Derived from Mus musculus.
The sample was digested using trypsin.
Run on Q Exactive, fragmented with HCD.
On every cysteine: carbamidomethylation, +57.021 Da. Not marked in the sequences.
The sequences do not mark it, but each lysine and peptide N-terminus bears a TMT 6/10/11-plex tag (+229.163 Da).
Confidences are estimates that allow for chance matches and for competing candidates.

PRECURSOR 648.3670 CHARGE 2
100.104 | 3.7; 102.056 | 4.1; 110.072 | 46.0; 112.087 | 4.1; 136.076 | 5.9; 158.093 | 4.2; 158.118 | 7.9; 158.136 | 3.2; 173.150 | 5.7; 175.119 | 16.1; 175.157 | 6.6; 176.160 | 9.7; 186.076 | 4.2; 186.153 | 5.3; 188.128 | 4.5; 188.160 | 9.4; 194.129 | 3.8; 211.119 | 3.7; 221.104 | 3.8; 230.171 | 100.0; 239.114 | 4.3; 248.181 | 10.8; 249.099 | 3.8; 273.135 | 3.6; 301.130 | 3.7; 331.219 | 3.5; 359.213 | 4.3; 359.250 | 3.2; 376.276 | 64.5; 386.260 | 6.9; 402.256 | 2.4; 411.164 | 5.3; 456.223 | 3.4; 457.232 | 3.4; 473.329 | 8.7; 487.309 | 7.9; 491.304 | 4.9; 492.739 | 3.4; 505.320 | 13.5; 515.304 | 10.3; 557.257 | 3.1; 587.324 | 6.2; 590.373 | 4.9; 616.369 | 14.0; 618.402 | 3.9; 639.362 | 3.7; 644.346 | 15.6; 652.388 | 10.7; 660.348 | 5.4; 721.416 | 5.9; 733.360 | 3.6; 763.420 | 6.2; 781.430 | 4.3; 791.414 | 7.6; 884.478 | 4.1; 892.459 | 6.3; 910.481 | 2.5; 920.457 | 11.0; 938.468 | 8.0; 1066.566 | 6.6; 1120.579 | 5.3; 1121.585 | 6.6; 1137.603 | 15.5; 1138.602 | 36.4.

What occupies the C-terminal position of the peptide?
The residue is lysine (K).

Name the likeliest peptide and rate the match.
DEIGFEK, probability 0.85; else something else, probability 0.15

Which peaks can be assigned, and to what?
102.056 -> imm(E), 230.171 -> tag ion, 359.250 -> y1-NH3, 376.276 -> y1, 487.309 -> y2-H2O, 505.320 -> y2, 587.324 -> b3, 639.362 -> precursor-H2O^2, 644.346 -> b4, 652.388 -> y3, 763.420 -> a5, 791.414 -> b5, 892.459 -> a6, 920.457 -> b6

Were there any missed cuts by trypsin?
No missed sites.

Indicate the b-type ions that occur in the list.
b3, b4, b5 and b6.

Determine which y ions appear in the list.
y1, y2 and y3.

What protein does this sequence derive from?
SH3 and PX domain-containing protein 2A (Sh3pxd2a, O89032), residues 283 to 289.